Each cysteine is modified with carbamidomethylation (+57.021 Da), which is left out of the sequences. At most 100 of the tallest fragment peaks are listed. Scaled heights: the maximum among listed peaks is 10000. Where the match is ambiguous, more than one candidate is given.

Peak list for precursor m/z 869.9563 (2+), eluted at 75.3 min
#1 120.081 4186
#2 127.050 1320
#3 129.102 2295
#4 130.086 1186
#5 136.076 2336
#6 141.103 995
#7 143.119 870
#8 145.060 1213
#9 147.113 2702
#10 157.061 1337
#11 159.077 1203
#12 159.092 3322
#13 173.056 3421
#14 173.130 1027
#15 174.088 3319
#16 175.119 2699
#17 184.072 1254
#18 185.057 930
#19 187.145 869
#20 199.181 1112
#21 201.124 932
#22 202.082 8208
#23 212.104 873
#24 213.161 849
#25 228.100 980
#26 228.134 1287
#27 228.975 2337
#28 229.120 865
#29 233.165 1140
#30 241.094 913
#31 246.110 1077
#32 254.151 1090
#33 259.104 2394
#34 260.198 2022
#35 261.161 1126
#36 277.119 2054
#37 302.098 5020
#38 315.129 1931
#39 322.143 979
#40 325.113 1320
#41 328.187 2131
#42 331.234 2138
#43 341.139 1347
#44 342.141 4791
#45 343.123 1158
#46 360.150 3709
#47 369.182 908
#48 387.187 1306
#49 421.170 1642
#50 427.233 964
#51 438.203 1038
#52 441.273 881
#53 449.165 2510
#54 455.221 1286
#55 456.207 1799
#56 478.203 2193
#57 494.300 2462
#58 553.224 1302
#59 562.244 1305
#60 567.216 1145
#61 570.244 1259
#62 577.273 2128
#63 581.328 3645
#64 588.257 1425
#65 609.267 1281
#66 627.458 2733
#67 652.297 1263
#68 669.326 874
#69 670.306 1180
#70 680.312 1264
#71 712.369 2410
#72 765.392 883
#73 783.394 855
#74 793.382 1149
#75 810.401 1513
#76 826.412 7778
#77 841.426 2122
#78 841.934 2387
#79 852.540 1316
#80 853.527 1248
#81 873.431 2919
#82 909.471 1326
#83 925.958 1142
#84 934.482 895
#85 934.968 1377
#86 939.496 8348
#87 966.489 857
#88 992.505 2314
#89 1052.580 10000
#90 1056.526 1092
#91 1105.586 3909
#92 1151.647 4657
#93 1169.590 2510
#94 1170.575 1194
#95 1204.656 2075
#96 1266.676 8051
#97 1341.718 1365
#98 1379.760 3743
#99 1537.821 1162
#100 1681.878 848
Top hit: NSGTLDVLINMSYALK (0.99)
Precursor error: +0.5 ppm
Bond coverage: 14 of 15
Precursor neutral mass: 1737.898 Da
Fragment assignments:
int(SG-H2O): 127.05
y1-H2O: 129.10
y1-NH3: 130.09
imm. Y: 136.08
int(SG): 145.06
y1: 147.11
int(GT): 159.08
a2: 174.09
b2-H2O: 184.07
b2-NH3: 185.06
int(LD-CO): 201.12
b2: 202.08
int(VL): 213.16
int(SGT-H2O): 228.10
int(IN): 228.13
int(LD): 229.12
b3-H2O: 241.09
int(SGT): 246.11
b3: 259.10
y2: 260.20
int(LDV): 328.19
y3: 331.23
b4-H2O: 342.14
b4-NH3: 343.12
b4: 360.15
int(GTLD): 387.19
int(LDVL): 441.27
b5-H2O: 455.22
b5-NH3: 456.21
y4: 494.30
y5: 581.33
b6: 588.26
b7-H2O: 669.33
b7-NH3: 670.31
y6: 712.37
b8-NH3: 783.39
y7: 826.41
y8: 939.50
y9: 1052.58
y10: 1151.65
y11: 1266.68
y12: 1379.76
y14: 1537.82

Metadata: Enzymatic digestion was performed using trypsin. Spectra were recorded on Orbitrap Exploris 480 using HCD fragmentation.